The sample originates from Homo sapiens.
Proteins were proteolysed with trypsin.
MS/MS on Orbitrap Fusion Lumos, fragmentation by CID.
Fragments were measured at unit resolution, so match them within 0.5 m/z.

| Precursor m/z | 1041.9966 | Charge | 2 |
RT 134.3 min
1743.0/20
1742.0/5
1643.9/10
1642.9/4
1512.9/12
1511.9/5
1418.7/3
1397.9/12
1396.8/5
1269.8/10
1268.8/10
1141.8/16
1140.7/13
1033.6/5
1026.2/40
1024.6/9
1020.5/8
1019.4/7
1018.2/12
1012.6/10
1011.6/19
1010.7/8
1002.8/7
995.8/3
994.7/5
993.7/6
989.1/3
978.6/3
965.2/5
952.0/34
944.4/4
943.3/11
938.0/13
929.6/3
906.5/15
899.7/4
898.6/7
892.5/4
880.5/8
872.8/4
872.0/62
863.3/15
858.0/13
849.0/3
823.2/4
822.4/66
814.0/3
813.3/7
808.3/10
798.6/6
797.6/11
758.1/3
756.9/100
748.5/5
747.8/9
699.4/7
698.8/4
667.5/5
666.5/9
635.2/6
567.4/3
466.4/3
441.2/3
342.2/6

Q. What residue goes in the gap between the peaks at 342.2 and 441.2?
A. Peak-to-peak difference 99.0; matches valine (V), residue mass 99.1.

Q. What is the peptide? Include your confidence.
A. [+229.1629]-VHTVMTLEQQDMVC[+57.0215]Y
Confidence: almost certain

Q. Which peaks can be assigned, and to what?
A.
  756.9 b11^2+
  822.4 b12^2+
  1011.6 b7
  1140.7 b8
  797.6 b5
  943.3 y7
  1012.6 b7 iso1
  1268.8 b9
  666.5 b4
  880.5 b6-H2O
  898.6 b6
  993.7 b7-H2O
  342.2 y2
  798.6 b5 iso1
  1396.8 b10
  1511.9 b11
  1742.0 b13
  667.5 b4 iso1
  1642.9 b12
  899.7 b6 iso1
  944.4 y7 iso1
  441.2 y3
  567.4 b3
  466.4 b2